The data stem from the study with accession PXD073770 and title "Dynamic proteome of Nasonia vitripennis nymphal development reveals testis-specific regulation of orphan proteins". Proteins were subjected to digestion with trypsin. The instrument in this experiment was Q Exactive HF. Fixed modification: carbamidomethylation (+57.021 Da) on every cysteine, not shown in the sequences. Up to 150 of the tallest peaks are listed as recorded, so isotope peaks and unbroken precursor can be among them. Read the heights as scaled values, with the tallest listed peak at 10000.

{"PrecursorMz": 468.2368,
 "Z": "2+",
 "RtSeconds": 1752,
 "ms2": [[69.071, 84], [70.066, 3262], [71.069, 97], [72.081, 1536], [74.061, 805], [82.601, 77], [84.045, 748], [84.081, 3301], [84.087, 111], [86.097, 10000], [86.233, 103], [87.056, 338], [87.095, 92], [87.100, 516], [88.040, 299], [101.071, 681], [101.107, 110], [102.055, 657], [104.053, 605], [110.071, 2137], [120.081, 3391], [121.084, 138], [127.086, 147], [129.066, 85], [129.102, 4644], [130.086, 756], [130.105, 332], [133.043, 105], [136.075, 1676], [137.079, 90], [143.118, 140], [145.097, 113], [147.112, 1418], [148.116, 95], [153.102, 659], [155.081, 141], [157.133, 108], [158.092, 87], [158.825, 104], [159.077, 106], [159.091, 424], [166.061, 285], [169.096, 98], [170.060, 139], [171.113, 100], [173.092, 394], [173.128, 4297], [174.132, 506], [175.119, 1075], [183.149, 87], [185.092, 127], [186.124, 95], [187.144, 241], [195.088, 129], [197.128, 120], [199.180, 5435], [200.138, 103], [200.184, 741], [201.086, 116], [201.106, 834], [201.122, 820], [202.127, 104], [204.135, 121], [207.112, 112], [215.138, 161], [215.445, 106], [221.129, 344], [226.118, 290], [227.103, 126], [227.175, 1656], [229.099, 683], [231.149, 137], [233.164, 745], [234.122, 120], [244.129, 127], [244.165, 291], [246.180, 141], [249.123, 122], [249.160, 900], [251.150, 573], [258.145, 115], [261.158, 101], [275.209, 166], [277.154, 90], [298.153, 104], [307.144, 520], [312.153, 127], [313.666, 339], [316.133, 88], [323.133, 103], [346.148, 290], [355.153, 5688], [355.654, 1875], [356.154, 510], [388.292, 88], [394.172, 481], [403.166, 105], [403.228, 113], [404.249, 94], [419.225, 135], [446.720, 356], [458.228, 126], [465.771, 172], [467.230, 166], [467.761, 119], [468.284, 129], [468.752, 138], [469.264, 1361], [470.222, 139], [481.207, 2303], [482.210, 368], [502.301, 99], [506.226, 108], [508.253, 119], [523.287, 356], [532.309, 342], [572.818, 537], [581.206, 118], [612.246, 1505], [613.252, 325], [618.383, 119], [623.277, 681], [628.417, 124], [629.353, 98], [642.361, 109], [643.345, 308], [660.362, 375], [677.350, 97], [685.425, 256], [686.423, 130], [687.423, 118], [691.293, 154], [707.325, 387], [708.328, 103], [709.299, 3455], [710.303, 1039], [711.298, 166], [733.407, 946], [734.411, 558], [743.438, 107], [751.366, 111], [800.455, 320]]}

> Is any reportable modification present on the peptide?
None.

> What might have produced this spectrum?
ILPMSSCK (99%)

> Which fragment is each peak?
70.066: P immonium
71.069: P immonium 13C
84.081: K-NH3 immonium
86.097: L/I immonium
101.107: K immonium
104.053: M immonium
129.102: y1-H2O
130.086: y1-NH3
130.105: y1-H2O 13C
133.043: C(cam) immonium
147.112: y1
148.116: y1 13C
199.180: a2
200.184: a2 13C
201.106: internal PM-CO
227.175: b2
229.099: internal PM
307.144: y2
316.133: internal PMS
346.148: y6-H2O++
355.153: y6++
355.654: y6++ 13C
356.154: y6++ 13C2
394.172: y3
403.166: internal PMSS
481.207: y4
482.210: y4 13C
612.246: y5
613.252: y5 13C
691.293: y6-H2O
709.299: y6
710.303: y6 13C

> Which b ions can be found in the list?
b2.